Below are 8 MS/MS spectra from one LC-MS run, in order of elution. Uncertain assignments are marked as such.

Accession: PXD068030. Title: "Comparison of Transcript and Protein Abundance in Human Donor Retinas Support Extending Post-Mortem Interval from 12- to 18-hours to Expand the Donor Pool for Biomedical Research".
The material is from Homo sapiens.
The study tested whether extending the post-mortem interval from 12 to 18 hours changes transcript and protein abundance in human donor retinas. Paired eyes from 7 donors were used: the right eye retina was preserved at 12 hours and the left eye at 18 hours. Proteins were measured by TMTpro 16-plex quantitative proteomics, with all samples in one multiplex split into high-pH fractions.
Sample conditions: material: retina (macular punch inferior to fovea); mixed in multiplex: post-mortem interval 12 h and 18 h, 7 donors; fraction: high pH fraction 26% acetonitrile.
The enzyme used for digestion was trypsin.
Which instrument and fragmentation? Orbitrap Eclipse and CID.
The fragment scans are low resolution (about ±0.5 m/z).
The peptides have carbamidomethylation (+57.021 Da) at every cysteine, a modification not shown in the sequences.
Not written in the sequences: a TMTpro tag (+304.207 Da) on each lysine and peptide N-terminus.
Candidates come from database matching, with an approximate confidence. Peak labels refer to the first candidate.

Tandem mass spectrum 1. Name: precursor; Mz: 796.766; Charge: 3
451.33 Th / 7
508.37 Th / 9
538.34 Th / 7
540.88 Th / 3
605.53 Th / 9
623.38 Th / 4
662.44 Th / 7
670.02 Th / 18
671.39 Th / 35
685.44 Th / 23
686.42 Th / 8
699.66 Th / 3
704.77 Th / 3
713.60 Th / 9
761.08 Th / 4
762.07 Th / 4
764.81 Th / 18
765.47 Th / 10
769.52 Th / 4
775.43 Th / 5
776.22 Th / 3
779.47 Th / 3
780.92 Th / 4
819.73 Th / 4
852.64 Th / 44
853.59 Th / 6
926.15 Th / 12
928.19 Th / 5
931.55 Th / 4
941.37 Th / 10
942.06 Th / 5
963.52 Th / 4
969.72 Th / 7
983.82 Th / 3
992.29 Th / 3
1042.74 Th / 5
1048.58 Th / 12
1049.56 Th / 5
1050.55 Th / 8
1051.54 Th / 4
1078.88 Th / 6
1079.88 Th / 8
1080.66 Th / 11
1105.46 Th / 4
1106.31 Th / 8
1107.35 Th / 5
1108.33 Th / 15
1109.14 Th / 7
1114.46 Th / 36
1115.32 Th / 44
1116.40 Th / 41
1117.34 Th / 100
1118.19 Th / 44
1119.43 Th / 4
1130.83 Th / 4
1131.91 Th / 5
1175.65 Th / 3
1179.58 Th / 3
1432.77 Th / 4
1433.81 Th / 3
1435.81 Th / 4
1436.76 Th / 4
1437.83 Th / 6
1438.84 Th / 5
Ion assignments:
y1 451.33
y2 538.34
b4++ 540.88
b5++ 605.53
b6++ 670.02
y3 685.44
y3 M+1 686.42
b7++ 713.60
b9++ 852.64
b10++ 926.15
y10++ 928.19
y5 963.52
b11++ 969.72
y11++ 992.29
y6 1050.55
y6 M+1 1051.54
b4 1080.66
y7 1179.58
Best candidate: TQNKEESYDFSK - 0.99

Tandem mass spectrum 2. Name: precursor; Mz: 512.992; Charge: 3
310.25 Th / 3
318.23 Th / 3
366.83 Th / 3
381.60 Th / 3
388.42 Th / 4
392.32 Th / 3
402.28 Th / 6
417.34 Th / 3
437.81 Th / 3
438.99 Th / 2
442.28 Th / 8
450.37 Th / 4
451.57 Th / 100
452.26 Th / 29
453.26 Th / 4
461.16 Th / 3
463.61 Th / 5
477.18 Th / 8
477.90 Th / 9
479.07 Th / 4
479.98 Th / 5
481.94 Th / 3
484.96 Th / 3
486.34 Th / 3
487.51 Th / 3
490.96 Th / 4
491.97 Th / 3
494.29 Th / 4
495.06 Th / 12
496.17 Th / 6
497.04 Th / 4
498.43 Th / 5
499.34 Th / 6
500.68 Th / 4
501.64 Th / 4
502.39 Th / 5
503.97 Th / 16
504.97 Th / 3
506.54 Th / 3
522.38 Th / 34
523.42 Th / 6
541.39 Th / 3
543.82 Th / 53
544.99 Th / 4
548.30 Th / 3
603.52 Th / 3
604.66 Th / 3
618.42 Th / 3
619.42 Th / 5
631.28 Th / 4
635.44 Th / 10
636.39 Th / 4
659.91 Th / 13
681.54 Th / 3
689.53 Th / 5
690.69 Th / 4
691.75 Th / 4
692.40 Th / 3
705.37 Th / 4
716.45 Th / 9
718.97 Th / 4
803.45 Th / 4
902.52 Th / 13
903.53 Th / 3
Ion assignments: nothing assigned
Best candidate: no confident match

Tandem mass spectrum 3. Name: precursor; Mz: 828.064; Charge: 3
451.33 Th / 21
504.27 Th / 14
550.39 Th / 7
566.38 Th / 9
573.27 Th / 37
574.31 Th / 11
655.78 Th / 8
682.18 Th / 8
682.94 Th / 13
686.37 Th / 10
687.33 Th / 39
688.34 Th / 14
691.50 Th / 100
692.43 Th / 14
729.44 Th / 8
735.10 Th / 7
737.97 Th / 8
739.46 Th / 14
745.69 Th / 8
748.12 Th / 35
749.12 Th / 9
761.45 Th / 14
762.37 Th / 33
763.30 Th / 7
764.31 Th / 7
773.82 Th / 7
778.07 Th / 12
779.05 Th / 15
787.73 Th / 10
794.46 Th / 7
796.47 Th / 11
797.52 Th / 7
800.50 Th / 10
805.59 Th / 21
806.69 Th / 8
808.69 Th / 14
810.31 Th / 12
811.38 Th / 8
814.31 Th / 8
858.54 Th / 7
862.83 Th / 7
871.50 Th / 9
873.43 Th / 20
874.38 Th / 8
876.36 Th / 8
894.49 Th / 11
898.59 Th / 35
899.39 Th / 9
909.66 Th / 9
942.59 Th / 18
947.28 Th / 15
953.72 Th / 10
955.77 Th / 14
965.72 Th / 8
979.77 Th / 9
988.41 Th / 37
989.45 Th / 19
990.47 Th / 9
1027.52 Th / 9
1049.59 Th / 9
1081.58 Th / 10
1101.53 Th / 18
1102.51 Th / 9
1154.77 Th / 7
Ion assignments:
y4 573.27
y4 M+1 574.31
b9++ 655.78
y5 687.33
y5 M+1 688.34
b10++ 691.50
b11++ 748.12
b12-H2O++ or b4-H2O 796.47
b12++ 805.59
b5 871.50
y6 873.43
y6 M+1 874.38
b13++ 898.59
b14++ 955.77
y7 988.41
y7 M+1 989.45
b7 1081.58
y8 1101.53
y8 M+1 1102.51
b17++ 1154.77
Best candidate: YQMSGPIDNAIDWNPDWR - 0.90

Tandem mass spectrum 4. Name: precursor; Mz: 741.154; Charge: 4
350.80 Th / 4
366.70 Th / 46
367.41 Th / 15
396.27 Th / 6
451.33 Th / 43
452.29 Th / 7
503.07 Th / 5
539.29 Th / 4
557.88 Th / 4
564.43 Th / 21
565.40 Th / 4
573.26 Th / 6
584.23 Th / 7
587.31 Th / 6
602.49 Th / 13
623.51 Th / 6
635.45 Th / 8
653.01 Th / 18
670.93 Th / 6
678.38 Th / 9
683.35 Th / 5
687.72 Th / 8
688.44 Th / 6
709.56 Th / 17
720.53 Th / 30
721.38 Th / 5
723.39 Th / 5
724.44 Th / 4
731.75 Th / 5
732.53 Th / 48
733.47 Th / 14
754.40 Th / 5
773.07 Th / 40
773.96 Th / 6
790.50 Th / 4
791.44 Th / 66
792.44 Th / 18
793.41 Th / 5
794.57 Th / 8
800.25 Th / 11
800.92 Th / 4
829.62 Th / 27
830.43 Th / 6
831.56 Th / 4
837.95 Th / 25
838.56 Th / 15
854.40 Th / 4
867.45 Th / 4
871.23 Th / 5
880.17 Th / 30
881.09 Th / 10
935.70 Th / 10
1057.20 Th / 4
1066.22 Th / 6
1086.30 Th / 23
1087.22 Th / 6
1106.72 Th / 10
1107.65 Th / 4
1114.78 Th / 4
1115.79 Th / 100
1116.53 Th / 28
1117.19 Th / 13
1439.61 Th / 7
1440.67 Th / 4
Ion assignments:
y4++ 366.70
y1 451.33
y1 M+1 452.29
y2 564.43
y2 M+1 565.40
y8++ 602.49
y3 635.45
y9++ 653.01
b3 678.38
y10++ 709.56
y4 732.53
y4 M+1 733.47
b11++ 773.07
b4 791.44
b4 M+1 792.44
y12++ 794.57
b12++ 829.62
b13++ 880.17
b14-H2O++ 935.70
b16-H2O++ 1057.20
b16++ 1066.22
y17++ 1086.30
b17-H2O++ 1106.72
b7 1114.78
b17++ 1115.79
Best candidate: NVCLPPEMEVALTEDQVPALK - 0.99

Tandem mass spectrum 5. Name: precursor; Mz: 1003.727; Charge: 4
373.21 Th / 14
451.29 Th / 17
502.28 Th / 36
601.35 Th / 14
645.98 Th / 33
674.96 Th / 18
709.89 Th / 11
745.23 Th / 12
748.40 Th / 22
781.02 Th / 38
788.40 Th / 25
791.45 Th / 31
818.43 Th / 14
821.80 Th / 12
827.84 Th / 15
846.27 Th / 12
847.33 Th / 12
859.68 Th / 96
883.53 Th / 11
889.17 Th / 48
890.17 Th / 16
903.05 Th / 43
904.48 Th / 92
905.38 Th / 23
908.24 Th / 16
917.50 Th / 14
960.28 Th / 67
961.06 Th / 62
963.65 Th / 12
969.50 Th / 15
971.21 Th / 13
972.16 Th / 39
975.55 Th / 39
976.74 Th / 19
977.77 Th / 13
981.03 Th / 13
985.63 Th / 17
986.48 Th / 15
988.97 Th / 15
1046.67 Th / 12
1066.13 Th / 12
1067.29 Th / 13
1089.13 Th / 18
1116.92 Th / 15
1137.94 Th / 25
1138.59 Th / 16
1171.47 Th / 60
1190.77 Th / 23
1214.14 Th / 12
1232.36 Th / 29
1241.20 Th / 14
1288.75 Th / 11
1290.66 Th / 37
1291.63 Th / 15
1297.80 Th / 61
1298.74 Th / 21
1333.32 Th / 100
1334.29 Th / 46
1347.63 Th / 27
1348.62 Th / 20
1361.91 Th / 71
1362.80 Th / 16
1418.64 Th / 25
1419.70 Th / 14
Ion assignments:
y3 373.21
y4 502.28
y5 601.35
y11++ 645.98
y13++ 709.89
y6 748.40
b11++ 781.02
b13++ 903.05
b17++ 1116.92
b18++ 1190.77
b19++ 1241.20
b20-H2O++ 1288.75
y11 1290.66
y11 M+1 1291.63
b20++ 1297.80
b21++ 1333.32
y12 1347.63
y12 M+1 1348.62
b22++ 1361.91
y13 1418.64
y13 M+1 1419.70
Best candidate: VGDEFHWVNGDPFDPDTFTIAGPGECVFVEPTR - 0.90

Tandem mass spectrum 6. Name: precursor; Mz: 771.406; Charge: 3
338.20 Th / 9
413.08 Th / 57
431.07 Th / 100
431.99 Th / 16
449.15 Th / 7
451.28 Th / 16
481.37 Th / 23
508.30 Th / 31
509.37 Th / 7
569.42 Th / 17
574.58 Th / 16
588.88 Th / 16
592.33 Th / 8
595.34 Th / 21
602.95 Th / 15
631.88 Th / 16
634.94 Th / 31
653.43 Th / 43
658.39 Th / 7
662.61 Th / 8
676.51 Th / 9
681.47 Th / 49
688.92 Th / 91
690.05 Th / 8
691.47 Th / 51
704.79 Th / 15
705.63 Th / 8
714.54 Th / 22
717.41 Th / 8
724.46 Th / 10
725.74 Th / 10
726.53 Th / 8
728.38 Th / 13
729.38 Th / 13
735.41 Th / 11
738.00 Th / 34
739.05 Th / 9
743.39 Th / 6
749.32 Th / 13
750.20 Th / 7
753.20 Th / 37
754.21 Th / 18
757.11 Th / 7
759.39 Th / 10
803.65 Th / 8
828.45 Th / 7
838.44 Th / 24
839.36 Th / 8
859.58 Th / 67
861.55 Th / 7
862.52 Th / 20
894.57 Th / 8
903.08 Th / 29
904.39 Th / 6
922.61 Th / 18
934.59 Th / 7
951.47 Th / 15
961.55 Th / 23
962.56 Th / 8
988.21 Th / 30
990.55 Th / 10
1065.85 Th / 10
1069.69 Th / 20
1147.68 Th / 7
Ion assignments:
y2 338.20
y3 451.28
y4 508.30
y4 M+1 509.37
y5 595.34
b8++ 631.88
y11++ 676.51
b9++ 681.47
y6 724.46
y12++ 725.74
b10++ 738.00
b4 749.32
b4 M+1 750.20
y7 838.44
y7 M+1 839.36
b12++ 859.58
b5 862.52
b13++ 903.08
b14-H2O++ 922.61
y8 951.47
b6 961.55
b6 M+1 962.56
b15++ 988.21
b16++ 1069.69
b7 1147.68
Best candidate: DTDIIVWDVINESGLYR - 0.90

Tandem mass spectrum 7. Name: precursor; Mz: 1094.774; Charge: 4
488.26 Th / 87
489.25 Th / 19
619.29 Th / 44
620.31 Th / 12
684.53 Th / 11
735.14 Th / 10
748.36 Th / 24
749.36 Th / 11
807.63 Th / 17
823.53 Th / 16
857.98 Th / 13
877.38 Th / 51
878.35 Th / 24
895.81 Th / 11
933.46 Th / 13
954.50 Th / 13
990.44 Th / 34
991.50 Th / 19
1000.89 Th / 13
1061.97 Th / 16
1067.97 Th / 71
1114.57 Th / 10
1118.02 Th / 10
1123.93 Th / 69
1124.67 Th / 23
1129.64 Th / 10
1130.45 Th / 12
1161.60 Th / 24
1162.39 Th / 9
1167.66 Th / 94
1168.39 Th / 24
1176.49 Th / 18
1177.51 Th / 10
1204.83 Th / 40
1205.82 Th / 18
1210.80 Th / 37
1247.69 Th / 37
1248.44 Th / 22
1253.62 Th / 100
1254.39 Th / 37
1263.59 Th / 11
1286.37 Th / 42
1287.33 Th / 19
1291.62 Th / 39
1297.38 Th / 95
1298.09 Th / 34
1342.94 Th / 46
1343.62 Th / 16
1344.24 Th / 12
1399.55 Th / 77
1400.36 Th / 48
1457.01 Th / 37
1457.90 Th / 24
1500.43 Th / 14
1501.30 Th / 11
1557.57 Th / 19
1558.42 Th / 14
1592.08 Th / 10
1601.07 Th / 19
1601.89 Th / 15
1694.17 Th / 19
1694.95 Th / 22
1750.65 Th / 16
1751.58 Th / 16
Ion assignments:
y4 488.26
y4 M+1 489.25
y5 619.29
y5 M+1 620.31
b10++ 684.53
y6 748.36
y6 M+1 749.36
b4 823.53
y7 877.38
y7 M+1 878.35
b5 954.50
y8 990.44
y8 M+1 991.50
b7 1124.67
y9 1176.49
y9 M+1 1177.51
b19++ 1204.83
y10 1263.59
b20++ 1286.37
b21++ 1342.94
b22++ 1399.55
b23++ 1457.01
b24++ 1500.43
b25++ 1557.57
b26++ 1601.07
b27++ 1694.17
b28++ 1750.65
Best candidate: EYLIMGLDGATYDLEGHPQYLLDSNSWIEEMPSER - 0.90

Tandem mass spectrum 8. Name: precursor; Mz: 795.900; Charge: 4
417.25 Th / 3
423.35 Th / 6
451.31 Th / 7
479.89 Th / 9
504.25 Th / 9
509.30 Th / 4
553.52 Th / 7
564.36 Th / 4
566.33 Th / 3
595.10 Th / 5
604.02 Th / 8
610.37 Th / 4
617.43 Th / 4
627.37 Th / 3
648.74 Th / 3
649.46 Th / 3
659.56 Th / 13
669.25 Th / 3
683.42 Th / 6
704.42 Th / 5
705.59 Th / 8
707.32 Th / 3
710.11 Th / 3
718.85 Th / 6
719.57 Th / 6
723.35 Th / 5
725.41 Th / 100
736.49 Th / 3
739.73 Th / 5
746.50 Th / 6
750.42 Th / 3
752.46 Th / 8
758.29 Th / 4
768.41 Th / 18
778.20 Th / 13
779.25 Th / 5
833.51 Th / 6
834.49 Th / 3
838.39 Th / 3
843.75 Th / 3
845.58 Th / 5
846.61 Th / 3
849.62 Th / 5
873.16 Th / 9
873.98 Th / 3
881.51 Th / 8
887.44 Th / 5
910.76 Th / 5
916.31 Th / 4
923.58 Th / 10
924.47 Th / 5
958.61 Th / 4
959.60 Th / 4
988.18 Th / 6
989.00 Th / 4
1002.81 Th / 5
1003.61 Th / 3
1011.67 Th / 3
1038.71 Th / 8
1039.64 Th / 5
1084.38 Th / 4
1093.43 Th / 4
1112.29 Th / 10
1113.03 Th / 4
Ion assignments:
b6++ 479.89
y4 504.25
b8++ 604.02
y5 617.43
y6 704.42
b4 746.50
y7 833.51
y7 M+1 834.49
b5 845.58
b5 M+1 846.61
y14++ 873.16
y15++ 923.58
b6 958.61
y18++ 1112.29
Best candidate: ILSQVLFTETDDPEEYYESLSELR - 0.90